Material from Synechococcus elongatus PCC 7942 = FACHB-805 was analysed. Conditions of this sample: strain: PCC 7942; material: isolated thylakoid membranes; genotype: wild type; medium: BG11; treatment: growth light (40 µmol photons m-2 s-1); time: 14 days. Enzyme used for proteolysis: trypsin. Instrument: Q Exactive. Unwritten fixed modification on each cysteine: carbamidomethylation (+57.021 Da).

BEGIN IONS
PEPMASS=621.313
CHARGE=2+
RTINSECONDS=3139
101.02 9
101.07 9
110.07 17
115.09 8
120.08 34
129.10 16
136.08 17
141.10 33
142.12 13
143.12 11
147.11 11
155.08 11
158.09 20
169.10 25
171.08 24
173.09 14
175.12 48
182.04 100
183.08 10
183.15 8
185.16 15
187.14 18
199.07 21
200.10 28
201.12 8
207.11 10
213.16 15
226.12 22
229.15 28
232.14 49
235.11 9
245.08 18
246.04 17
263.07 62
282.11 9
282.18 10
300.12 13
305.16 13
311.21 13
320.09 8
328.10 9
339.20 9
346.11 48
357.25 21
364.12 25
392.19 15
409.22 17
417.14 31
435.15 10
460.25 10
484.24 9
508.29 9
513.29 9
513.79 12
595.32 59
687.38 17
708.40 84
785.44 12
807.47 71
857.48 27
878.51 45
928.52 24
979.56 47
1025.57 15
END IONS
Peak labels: 120.08 -> imm. F; 155.08 -> internal-TA-H2O; 158.09 -> y1-NH3; 173.09 -> internal-TA; 175.12 -> y1; 185.16 -> internal-VI-CO; 199.07 -> b2-CH4SO; 201.12 -> internal-IS; 207.11 -> internal-SF-CO; 213.16 -> internal-VI; 235.11 -> internal-SF; 263.07 -> b2; 300.12 -> b3-CH4SO; 305.16 -> y2-NH3; 346.11 -> b3-H2O; 364.12 -> b3; 392.19 -> y3-NH3; 409.22 -> y3; 417.14 -> b4-H2O; 435.15 -> b4; 508.29 -> y4; 595.32 -> y5; 708.40 -> y6; 807.47 -> y7; 878.51 -> y8; 979.56 -> y9
Sequence: DM(ox)TAVISVSFR (secure)
Chemical formula: C53H88N14O18S | Calculated mass: 1240.6122 Da | Intensity explained: 52% | Backbone bonds with an ion: 8 of 10 | Species: Synechococcus elongatus